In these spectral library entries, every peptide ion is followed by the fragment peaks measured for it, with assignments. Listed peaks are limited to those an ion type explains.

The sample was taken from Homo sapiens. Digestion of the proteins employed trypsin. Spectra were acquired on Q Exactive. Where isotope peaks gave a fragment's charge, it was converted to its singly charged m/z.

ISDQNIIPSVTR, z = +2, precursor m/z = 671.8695
158.093		2 [y1-NH3]
173.129		2 [a2]
175.119		1 [y1]
201.124		4 [b2]
244.093		1 [internal-DQ]
298.138		1 [b3-H2O]
316.156		1 [b3]
331.124		2 [internal-SDQ]
341.217		2 [internal-NII]
358.134		2 [internal-DQN]
426.198		1 [b4-H2O]
444.208		2 [b4]
445.167		3 [internal-SDQN]
471.217		1 [internal-DQNI]
505.290		3 [y9-H2O++]
541.225		13 [b5-NH3]
558.249		11 [b5]
559.319		100 [y5]
654.309		9 [b6-NH3]
785.488		18 [y7]
899.527		25 [y8]
1027.595		2 [y9]
1142.609		6 [y10]
1229.631		6 [y11]
Assignment confidence: 99%